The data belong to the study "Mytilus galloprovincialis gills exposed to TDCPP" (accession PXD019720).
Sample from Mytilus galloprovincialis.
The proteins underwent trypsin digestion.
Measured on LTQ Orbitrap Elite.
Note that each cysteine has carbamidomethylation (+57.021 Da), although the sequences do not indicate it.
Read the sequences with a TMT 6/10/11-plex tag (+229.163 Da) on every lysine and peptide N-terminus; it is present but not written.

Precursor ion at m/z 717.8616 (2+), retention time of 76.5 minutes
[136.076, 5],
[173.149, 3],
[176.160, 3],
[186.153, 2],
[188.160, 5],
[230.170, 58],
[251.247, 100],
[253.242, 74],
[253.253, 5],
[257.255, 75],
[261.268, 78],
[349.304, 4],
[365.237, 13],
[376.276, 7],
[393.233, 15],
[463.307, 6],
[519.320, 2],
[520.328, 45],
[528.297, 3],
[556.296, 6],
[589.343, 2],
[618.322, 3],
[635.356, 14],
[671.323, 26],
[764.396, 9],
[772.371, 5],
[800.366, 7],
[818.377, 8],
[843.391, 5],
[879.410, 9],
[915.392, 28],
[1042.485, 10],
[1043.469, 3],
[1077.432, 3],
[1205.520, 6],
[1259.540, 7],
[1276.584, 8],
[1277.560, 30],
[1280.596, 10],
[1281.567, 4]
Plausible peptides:
1) YYDEN(deam)GSK, probability 99%
Modified residues: deamidation on N5
Formula: C58[13C]8H97N11[15N]2O22
Monoisotopic mass: 1433.7080 Da
Error: +0.4 ppm
Bonds covered: 7 of 7
From protein: Glucose-6-phosphate isomerase (MGAL_10B071331, A0A8B6H328)
Location: 21-28
Assignments: [(230.170, "intact tag"), (520.328, "y3"), (915.392, "b5"), (671.323, "b3"), (393.233, "b1"), (635.356, "y4"), (365.237, "a1"), (1042.485, "y7"), (764.396, "y5"), (800.366, "b4"), (376.276, "y1"), (556.296, "b2"), (463.307, "y2"), (772.371, "a4"), (136.076, "imm(Y)"), (528.297, "a2")]